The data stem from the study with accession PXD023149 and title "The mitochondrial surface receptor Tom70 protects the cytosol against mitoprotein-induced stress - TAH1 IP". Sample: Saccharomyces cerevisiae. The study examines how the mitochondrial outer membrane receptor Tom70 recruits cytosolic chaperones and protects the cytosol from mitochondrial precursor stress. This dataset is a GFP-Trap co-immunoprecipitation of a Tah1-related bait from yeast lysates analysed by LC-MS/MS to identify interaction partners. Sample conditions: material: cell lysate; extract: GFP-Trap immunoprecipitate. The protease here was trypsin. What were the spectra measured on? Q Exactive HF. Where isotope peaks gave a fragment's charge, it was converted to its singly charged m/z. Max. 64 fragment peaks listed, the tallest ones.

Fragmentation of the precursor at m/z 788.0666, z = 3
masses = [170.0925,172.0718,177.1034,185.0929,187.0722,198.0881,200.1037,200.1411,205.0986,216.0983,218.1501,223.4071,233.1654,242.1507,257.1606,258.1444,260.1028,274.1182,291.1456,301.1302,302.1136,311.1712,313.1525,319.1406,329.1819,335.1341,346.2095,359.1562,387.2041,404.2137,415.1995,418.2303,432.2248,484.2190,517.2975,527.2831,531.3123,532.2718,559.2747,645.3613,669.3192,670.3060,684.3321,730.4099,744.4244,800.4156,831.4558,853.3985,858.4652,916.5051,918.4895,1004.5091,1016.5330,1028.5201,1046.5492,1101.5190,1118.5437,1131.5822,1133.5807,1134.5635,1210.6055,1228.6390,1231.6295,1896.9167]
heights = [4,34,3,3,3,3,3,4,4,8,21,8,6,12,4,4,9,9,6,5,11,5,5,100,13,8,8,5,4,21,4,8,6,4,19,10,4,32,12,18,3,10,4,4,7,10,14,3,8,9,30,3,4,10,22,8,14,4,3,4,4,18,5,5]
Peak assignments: -
Assignment: unknown